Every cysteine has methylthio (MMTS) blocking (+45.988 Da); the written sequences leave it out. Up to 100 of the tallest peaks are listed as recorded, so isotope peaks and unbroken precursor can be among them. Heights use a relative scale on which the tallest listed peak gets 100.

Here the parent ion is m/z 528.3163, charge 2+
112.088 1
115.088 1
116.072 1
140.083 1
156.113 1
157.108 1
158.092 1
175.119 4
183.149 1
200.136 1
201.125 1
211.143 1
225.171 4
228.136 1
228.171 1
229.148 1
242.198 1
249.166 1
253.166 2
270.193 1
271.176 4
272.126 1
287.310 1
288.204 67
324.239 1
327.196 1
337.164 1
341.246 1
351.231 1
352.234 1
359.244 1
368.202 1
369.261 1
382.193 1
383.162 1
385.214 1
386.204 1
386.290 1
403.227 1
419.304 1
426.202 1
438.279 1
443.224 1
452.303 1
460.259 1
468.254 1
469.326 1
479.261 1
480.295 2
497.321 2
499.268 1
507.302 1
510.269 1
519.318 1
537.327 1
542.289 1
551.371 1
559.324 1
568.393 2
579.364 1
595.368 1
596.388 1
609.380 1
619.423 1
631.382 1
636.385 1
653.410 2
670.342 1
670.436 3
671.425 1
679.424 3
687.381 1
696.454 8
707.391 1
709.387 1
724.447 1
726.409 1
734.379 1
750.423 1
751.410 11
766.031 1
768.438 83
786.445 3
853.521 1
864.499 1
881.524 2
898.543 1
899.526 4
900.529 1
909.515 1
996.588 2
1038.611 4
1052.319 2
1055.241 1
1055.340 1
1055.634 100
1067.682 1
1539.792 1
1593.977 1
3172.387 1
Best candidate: RIVQVGDLR - near certain, 99%
Modifications: none; Precursor error: -6.3 ppm; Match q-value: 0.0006; Measured neutral mass: 1054.618 Da; Order taken from the database: none
Peak assignments: 175.12 [y1] | 288.20 [y2] | 403.23 [y3] | 559.32 [y5] | 687.38 [y6] | 786.45 [y7] | 899.53 [y8] | 270.19 [b2] | 369.26 [b3] | 497.32 [b4] | 249.17 [b4++] | 596.39 [b5] | 653.41 [b6] | 768.44 [b7] | 881.52 [b8] | 157.11 [y1-H2O] | 158.09 [y1-NH3] | 271.18 [y2-NH3] | 386.20 [y3-NH3] | 443.22 [y4-NH3] | 542.29 [y5-NH3] | 253.17 [b2-NH3] | 352.23 [b3-NH3] | 480.30 [b4-NH3] | 579.36 [b5-NH3] | 636.39 [b6-NH3] | 750.42 [b7-H2O] | 751.41 [b7-NH3] | 864.50 [b8-NH3] | 242.20 [a2] | 469.33 [a4] | 568.39 [a5] | 853.52 [a8] | 519.32 [prec-H2O++] | 1055.63 [prec] | 228.14 [internal VQ] | 272.13 [internal VGD] | 112.09 [imm(R-NH3)] | 900.53 [y8 isotope]

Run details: Proteins were subjected to digestion with trypsin. For these measurements the instrument was TripleTOF 5600.